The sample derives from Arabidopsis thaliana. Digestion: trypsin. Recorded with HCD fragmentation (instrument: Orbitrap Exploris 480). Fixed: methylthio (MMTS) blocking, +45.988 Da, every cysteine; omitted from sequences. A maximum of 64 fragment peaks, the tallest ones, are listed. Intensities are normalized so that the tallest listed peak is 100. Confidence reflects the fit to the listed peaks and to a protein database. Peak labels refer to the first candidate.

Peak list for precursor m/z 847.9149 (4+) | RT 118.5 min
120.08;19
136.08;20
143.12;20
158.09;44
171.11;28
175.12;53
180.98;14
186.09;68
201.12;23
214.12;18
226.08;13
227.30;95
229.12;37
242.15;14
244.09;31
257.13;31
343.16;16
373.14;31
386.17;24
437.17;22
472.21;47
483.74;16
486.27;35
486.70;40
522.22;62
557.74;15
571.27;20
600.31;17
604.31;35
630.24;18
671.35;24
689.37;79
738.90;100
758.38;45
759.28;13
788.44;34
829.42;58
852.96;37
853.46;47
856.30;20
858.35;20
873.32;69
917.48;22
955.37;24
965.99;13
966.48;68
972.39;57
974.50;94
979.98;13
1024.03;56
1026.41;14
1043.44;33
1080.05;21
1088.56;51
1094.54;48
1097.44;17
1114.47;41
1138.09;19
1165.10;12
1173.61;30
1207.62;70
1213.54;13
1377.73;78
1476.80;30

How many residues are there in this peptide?
Residues: 32.

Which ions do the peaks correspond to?
y1+ 175.12, y4+ 486.27, y5+ 600.31, y6+ 671.35, y7+ 758.38, y8+ 829.42, y9+ 966.48, y9++ 483.74, y10+ 1094.54, y11+ 1207.62, y11++ 604.31, y13+ 1377.73, y13++ 689.37, y14+ 1476.80, y14++ 738.90, y15++ 788.44, y16++ 852.96, y17++ 917.48, y18++ 974.50, y19++ 1024.03, y20++ 1088.56, y21++ 1138.09, y22++ 1173.61, b2+ 186.09, b3+ 257.13, b4+ 386.17, b6+ 630.24, b7+ 759.28, b8+ 873.32, b9+ 972.39, b10+ 1043.44, b11+ 1114.47, b12+ 1213.54, y18-NH3++ 965.99, y20-NH3++ 1080.05, y22-NH3++ 1165.10, b8-NH3+ 856.30, b9-NH3+ 955.37, b10-NH3+ 1026.41, b11-NH3+ 1097.44, a2+ 158.09, internal VA-CO 143.12, internal VA 171.11, internal VE-CO 201.12, internal NV 214.12, internal EN-H2O 226.08, internal VE 229.12, internal LQ 242.15, internal EN 244.09, internal ENV 343.16, internal EEN 373.14, internal EENV 472.21, y16++ 13C 853.46

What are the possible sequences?
NAAEDEENVAAVEVNEEVVGILQHASANPVDR 99%

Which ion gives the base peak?
At m/z 738.90: y14++, corresponding to the last 14 residues (VGILQHASANPVDR), charge 2+.